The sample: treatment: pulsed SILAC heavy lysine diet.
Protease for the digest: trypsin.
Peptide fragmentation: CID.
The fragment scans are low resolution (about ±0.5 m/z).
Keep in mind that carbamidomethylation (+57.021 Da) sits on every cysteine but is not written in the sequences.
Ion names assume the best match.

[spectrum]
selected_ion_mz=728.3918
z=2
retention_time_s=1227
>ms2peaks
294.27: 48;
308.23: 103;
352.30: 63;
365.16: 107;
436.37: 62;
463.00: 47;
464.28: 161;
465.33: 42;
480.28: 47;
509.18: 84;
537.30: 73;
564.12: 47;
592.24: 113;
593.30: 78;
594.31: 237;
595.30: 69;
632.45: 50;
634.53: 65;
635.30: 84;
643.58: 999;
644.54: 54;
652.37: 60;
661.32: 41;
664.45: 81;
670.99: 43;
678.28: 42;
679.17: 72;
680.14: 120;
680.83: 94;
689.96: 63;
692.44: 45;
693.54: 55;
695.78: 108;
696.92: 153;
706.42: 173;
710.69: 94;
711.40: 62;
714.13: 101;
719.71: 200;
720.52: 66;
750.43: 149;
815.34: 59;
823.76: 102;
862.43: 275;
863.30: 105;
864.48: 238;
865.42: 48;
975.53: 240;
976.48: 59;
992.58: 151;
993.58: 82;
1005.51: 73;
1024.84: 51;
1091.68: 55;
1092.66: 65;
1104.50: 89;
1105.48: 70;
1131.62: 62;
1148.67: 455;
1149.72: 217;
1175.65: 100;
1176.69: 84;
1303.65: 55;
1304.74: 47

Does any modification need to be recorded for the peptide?
Yes. Mods: a heavy SILAC label on K14.

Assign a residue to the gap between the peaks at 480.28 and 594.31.
The residue matching the gap of 114.03 is asparagine (N), residue mass 114.04.

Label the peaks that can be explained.
643.58 y12++; 1148.67 y11; 862.43 b9; 975.53 y9-NH3; 864.48 y8; 594.31 y5; 1149.72 y11 isotope; 719.71 precursor-H2O++; 706.42 b7; 464.28 b5; 992.58 y9; 750.43 y7; 592.24 b6; 365.16 b4; 863.30 b9 isotope; 308.23 b3; 1175.65 b12; 1104.50 b11; 1176.69 b12 isotope; 993.58 y9 isotope; 1105.48 b11 isotope; 595.30 y5 isotope; 352.30 y3; 436.37 a5; 1131.62 y11-NH3; 976.48 b10; 693.54 y6; 1091.68 y10; 1303.65 b13; 865.42 y8 isotope; 1304.74 b13 isotope; 480.28 y4; 465.33 b5 isotope

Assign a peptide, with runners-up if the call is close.
VAHGVQNGVNQAQK(+6.02), 0.99